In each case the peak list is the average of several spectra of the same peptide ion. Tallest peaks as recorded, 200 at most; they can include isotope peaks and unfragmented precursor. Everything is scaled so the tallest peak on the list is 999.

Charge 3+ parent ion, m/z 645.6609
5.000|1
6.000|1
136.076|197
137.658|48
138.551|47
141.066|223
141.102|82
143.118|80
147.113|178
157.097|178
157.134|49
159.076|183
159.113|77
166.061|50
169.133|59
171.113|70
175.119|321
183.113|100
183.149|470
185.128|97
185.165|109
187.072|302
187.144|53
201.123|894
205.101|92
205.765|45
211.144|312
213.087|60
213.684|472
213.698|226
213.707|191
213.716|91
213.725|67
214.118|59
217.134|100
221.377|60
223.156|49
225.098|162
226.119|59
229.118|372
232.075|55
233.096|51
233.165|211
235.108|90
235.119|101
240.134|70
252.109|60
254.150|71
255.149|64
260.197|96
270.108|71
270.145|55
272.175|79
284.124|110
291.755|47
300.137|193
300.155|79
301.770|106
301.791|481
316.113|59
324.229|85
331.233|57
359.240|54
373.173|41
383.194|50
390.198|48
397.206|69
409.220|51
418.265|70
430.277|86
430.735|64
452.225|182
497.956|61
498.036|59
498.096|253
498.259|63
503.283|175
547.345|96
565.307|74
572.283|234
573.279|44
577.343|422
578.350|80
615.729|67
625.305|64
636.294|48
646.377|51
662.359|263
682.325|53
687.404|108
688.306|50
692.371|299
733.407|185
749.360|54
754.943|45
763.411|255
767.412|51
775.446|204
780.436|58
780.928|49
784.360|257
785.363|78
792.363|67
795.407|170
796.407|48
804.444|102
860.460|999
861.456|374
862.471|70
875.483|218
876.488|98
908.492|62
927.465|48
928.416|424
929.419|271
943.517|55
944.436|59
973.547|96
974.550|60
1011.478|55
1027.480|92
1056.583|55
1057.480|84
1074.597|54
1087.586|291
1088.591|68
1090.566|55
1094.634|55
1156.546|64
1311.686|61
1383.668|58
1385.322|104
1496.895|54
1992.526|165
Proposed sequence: IGPDIPMAIVGSPDYFSR - 90%
Mods: none
Elemental formula: C88H135N21O26S
Intensity explained: 14%
Backbone bonds with an ion: 9 of 17
Source protein: HTH-type transcriptional regulator PgrR (pgrR, P77333)
Taxon: Escherichia coli
Matched peaks:
m/z 928.416: y8
m/z 175.119: y1
m/z 929.419: y8 isotope
m/z 784.360: y6
m/z 572.283: y4
m/z 136.076: immonium Y
m/z 795.407: b8
m/z 1027.480: y9
m/z 143.118: a2
m/z 785.363: y6 isotope
m/z 171.113: b2
m/z 908.492: b9
m/z 767.412: a8
m/z 409.220: y3
m/z 383.194: b4
m/z 796.407: b8 isotope
m/z 573.279: y4 isotope

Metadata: The biological source of the sample is Escherichia coli. Peptide fragmentation: HCD.